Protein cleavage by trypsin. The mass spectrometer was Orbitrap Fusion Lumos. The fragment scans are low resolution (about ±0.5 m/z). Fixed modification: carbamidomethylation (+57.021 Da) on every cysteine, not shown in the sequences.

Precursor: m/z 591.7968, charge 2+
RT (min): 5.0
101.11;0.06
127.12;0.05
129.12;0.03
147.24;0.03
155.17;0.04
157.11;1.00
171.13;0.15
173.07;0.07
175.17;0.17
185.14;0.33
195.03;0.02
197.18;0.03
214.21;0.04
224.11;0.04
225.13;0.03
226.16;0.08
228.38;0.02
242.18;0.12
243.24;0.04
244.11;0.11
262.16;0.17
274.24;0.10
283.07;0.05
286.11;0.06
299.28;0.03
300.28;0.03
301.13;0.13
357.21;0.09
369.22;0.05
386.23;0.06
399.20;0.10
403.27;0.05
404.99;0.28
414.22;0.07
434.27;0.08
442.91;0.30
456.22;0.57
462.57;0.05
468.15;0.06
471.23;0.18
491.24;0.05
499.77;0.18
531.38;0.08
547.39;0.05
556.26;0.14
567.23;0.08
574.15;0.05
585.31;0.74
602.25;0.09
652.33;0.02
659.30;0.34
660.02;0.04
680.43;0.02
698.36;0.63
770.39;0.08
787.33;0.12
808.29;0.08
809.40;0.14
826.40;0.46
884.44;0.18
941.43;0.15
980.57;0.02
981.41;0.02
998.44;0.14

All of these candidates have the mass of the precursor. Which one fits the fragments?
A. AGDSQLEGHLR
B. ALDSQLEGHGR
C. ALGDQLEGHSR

Answer: C, ALGDQLEGHSR.

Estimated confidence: confident, 99%
Marked peaks:
| m/z | ion |
|---|---|
| 157.11 | a2 |
| 175.17 | y1 |
| 185.14 | b2 |
| 214.21 | a3 |
| 224.11 | b3-H2O |
| 242.18 | b3 |
| 244.11 | y2-H2O |
| 262.16 | y2 |
| 357.21 | b4 |
| 399.20 | y3 |
| 456.22 | y4 |
| 468.15 | b5-NH3 |
| 471.23 | y8++ |
| 499.77 | y9++ |
| 556.26 | y10++ |
| 567.23 | y5-H2O |
| 585.31 | y5 |
| 680.43 | y6-H2O |
| 698.36 | y6 |
| 809.40 | y7-NH3 |
| 826.40 | y7 |
| 941.43 | y8 |
| 998.44 | y9 |